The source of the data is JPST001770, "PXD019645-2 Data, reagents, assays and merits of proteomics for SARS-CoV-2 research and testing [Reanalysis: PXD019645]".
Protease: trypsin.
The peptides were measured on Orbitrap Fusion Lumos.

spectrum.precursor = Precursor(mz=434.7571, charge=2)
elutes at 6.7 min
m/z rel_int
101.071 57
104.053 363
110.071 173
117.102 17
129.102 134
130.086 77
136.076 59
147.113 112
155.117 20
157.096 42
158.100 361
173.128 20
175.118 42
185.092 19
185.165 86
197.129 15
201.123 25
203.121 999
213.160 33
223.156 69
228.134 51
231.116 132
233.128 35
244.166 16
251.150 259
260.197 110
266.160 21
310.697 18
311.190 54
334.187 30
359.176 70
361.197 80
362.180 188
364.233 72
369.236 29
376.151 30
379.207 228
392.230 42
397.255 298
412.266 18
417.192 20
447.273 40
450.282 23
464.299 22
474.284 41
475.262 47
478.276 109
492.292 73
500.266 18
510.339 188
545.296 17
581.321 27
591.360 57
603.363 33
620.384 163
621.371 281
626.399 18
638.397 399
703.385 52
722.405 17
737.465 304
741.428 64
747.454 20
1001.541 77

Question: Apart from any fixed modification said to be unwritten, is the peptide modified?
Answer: Modifications to report: none.

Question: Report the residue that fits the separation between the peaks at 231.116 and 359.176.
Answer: The observed gap, 128.060, agrees with the residue mass of glutamine (Q), 128.059.

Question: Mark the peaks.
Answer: y1 +K 147.113, y2 +L 260.197, y3 +H 397.255, y4 +L 510.339, y5 +Q 638.397, y6 +V 737.465, y6²⁺ 369.236, b2 +MV 231.116, b3 +Q 359.176, b6 +LHL 722.405, y1-H2O 129.102, y1-NH3 130.086, y5-NH3 621.371, y5-NH3²⁺ 311.190, a2 203.121, internal LH-CO 223.156, internal VQ 228.134, internal LH 251.150, internal LHL 364.233, internal QLH 379.207, internal VQLH 478.276, internal QLHL 492.292, imm(Q) 101.071, imm(M) 104.053, imm(H) 110.071

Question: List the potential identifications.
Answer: MVQLHLK (prob. 99%)

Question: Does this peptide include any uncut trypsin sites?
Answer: Zero missed sites.

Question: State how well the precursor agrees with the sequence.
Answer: Computed m/z 434.7573, giving -0.5 ppm error.

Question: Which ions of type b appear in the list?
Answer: b2, b3 and b6.